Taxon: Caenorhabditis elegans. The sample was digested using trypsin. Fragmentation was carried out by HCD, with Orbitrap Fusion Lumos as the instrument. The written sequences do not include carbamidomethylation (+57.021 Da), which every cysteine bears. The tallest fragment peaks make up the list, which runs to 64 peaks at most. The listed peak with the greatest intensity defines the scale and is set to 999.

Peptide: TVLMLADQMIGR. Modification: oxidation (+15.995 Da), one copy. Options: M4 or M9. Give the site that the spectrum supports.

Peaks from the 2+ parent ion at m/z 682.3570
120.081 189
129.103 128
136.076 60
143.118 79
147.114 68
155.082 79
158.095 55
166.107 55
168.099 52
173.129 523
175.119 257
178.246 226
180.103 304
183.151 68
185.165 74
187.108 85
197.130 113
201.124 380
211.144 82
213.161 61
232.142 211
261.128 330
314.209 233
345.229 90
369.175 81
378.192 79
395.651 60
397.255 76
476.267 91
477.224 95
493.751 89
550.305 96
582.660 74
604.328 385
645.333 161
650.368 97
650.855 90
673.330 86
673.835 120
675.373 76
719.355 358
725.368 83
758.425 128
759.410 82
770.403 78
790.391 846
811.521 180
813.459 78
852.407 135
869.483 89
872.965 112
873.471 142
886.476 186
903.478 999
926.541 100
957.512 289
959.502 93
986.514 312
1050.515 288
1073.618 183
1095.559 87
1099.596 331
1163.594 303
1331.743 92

M4 bears the modification, and the peptide is TVLM[Oxidation]LADQMIGR. Localization to M4 is in line with y5 at 604.328, y7 at 790.391 and y8 at 903.478; localization to M9 is not.

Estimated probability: 99%
Fragment assignments:
- 158.10: y1-NH3
- 173.13: a2
- 175.12: y1
- 185.17: internal VL-CO
- 201.12: b2
- 213.16: internal VL
- 232.14: y2
- 261.13: internal LM[Oxidation]
- 314.21: b3
- 345.23: y3
- 476.27: y4
- 604.33: y5
- 719.36: y6
- 790.39: y7
- 903.48: y8
- 986.51: y9-CH4SO
- 1050.52: y9
- 1099.60: y10-CH4SO
- 1163.59: y10